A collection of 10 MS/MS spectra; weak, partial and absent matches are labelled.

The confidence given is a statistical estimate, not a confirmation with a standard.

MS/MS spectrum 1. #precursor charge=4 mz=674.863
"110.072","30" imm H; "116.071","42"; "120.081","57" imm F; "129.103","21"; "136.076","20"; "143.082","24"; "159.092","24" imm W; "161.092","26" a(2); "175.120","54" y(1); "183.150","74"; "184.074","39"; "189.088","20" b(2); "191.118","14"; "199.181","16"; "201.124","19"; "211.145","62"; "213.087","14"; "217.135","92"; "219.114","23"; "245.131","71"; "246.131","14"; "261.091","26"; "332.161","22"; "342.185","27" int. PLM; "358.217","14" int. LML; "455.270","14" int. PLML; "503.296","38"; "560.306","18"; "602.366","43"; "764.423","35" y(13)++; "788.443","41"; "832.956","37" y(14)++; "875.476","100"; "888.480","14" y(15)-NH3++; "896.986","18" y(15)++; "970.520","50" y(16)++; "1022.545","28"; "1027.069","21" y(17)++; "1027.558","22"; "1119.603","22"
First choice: STPLMLIFQHNNLTAIEWAAIRR with an M+1 precursor, probable
Bonds covered: 7 of 22
Precursor neutral mass: 2695.423 Da (M+1 peak)
Residues the ladder does not order: S1-T2, P3-L6, N11-R22

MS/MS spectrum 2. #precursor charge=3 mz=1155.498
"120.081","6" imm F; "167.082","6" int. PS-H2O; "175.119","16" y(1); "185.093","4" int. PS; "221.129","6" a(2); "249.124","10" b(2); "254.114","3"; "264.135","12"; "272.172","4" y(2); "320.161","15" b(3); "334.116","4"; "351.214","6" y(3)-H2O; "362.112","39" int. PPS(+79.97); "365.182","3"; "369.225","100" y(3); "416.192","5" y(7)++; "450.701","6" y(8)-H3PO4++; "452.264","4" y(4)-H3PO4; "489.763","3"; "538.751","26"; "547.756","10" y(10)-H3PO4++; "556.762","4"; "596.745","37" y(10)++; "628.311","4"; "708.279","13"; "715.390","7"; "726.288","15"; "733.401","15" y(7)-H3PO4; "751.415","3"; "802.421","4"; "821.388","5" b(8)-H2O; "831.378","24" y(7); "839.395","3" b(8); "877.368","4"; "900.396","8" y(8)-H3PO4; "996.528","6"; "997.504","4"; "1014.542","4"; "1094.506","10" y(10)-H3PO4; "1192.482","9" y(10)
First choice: TFALSDGFVGTDPSPSSC(+57.02)SSSALPPS(+79.97)PPST(+79.97)PPR with an M+1 precursor, likely; TFALSDGFVGTDPSPSSC(+57.02)SSSALPPS(+79.97)PPS(+79.97)TPPR with an M+1 precursor, unlikely
The peaks do not settle the modification site.
Precursor neutral mass: 3463.472 Da (M+1 peak)

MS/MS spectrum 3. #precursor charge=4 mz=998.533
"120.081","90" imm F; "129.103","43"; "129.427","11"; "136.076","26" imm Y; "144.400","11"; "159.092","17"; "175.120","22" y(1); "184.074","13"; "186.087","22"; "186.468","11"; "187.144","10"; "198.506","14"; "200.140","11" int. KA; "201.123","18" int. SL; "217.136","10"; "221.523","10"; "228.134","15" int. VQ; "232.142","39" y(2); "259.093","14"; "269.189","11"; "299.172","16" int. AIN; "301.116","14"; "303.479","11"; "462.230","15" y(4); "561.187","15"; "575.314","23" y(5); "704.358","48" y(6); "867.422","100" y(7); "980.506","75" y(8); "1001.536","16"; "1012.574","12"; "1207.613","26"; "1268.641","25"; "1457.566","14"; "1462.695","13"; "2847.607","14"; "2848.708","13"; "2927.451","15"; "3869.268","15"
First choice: LKAQAIDASLSFVQLPSATHYLDEAINIIYELTEGR with an M+1 precursor, possible; LKAQ(+0.98)AIDASLSFVQLPSATHYLDEAINIIYELTEGR, unlikely
Either deamidation, or the instrument picked a heavier isotope.
Precursor neutral mass: 3990.103 Da (M+1 peak)

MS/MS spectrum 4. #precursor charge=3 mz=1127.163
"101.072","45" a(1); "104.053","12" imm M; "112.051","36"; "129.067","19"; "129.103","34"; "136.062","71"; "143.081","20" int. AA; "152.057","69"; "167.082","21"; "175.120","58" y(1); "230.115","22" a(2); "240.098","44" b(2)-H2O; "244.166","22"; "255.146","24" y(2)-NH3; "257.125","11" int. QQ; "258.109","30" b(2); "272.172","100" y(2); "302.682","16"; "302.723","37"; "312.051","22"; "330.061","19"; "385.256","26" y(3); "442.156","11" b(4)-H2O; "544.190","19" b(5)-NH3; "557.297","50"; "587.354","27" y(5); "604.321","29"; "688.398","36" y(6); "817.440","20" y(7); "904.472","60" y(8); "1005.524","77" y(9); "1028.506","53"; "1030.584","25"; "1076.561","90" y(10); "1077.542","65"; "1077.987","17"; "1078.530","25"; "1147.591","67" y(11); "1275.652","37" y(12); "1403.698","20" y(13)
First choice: QESDTTS(+79.97)QKDTEMIDGQQQAATSETTTLPR with an M+2 precursor, possible; QESDTT(+79.97)SQKDTEMIDGQQQAATSETTTLPR with an M+2 precursor, unlikely; QESDTTSQKDT(+79.97)EMIDGQQQAATSETTTLPR with an M+2 precursor, unlikely
The peaks do not settle the modification site.
Precursor neutral mass: 3378.467 Da (M+2 peak)

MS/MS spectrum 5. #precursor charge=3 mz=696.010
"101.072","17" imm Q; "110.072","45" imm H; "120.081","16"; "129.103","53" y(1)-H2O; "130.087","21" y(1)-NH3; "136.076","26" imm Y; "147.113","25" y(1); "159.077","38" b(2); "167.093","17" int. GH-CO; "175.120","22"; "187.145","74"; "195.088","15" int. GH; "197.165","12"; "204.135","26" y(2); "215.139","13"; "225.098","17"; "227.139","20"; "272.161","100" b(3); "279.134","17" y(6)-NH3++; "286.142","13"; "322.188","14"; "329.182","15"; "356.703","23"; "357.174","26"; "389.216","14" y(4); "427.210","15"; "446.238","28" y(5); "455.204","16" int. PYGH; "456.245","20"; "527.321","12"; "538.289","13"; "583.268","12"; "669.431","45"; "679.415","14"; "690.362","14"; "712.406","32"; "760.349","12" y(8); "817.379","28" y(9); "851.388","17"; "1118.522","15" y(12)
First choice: TGLLPYGHQGMLGGEQGGQGK with an M+1 precursor, likely; TGLLPYGHQ(+0.98)GMLGGEQGGQGK, unlikely
Either deamidation, or the instrument picked a heavier isotope.
Precursor neutral mass: 2085.008 Da (M+1 peak)

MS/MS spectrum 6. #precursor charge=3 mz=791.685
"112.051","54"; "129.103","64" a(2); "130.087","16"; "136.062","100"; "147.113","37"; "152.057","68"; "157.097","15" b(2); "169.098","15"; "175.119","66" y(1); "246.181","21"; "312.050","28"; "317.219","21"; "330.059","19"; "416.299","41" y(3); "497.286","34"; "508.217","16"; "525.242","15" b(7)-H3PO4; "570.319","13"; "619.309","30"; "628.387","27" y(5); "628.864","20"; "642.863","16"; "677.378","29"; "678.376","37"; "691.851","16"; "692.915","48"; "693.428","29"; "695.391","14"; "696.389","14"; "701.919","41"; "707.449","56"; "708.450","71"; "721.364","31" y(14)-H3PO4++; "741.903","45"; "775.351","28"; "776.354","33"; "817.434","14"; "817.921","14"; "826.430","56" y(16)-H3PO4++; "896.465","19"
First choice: VGGGNGT(+79.97)PLGSTNGGDRS(+79.97)PDLKR with an M+1 precursor, possible; VGGGNGT(+79.97)PLGS(+79.97)TNGGDRSPDLKR with an M+1 precursor, unlikely; VGGGNGT(+79.97)PLGST(+79.97)NGGDRSPDLKR with an M+1 precursor, unlikely
The peaks do not settle the modification site.
Precursor neutral mass: 2372.033 Da (M+1 peak)

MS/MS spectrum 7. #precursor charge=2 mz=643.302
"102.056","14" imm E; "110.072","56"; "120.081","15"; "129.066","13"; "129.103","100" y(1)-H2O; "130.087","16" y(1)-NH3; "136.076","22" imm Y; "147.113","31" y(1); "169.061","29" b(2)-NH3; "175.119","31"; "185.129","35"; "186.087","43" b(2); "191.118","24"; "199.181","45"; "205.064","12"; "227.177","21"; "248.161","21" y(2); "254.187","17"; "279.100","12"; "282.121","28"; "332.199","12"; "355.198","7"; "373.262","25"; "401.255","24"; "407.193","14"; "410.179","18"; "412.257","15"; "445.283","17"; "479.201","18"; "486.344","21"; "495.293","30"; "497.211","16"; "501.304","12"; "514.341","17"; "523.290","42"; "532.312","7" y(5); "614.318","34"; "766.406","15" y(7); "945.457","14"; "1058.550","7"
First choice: GQM(+15.99)GEAYNGITK with an M+1 precursor, probable
Bonds covered: 5 of 11
Precursor neutral mass: 1284.589 Da (M+1 peak)
Residues the ladder does not order: G1-Q2, M3-E5, A6-Y7, N8-I10

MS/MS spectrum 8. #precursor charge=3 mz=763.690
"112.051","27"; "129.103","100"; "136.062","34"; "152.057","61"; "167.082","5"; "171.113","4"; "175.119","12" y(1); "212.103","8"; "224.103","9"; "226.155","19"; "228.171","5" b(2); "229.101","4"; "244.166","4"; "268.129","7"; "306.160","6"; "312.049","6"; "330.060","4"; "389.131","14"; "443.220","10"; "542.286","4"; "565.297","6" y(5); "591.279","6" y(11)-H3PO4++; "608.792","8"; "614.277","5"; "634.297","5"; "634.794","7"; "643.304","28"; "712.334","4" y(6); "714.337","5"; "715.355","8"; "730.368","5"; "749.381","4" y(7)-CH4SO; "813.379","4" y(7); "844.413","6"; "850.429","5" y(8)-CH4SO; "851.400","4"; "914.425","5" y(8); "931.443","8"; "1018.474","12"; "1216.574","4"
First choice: VKPKPMC(+57.02)PAS(+79.97)PTTTM(+15.99)STTTR with an M+1 precursor, likely; VKPKPMC(+57.02)PASPT(+79.97)TTM(+15.99)STTTR with an M+1 precursor, unlikely
The peaks do not settle the modification site.
Precursor neutral mass: 2288.048 Da (M+1 peak)

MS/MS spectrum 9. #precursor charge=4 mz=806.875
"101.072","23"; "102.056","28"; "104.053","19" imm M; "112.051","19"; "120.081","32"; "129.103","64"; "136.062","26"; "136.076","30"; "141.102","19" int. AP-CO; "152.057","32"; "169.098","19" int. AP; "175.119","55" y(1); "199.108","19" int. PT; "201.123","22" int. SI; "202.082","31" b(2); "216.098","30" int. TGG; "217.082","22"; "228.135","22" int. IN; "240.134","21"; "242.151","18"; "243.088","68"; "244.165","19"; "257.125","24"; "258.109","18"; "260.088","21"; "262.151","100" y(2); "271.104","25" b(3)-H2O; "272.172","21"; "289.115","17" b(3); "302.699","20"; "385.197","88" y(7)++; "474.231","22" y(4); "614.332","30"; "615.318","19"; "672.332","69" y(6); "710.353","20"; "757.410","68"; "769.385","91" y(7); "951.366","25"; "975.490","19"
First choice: SNSINVPMT(+79.97)PIRKDSTGGAPS(+79.97)IAPPTPDSR with an M+1 precursor, unlikely; SNSINVPMT(+79.97)PIRKDS(+79.97)TGGAPSIAPPTPDSR with an M+1 precursor, unlikely; SNSINVPMT(+79.97)PIRKDST(+79.97)GGAPSIAPPTPDSR with an M+1 precursor, unlikely; SNSINVPMTPIRKDS(+79.97)TGGAPS(+79.97)IAPPTPDSR with an M+1 precursor, unlikely
The peaks do not settle the modification site.
Precursor neutral mass: 3223.471 Da (M+1 peak)

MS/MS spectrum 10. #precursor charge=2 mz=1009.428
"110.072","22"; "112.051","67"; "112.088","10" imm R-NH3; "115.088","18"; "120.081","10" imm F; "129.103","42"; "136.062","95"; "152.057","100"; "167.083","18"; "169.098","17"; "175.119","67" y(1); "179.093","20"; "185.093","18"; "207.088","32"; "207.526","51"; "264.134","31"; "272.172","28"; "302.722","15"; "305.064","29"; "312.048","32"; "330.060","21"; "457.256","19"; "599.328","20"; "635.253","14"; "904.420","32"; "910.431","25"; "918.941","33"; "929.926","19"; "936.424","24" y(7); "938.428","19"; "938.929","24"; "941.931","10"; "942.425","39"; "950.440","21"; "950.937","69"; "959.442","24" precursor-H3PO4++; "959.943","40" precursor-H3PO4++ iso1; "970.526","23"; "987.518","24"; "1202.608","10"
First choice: SRPGRDDES(+79.97)DEFELQR with an M+2 precursor, possible; S(+79.97)RPGRDDESDEFELQR with an M+2 precursor, unlikely
The peaks do not settle the modification site.
Precursor neutral mass: 2016.841 Da (M+2 peak)

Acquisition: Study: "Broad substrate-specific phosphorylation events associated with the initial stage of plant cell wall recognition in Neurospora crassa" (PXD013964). Species of origin: Neurospora crassa. Digested with trypsin. Mass spectrometer used: Q Exactive.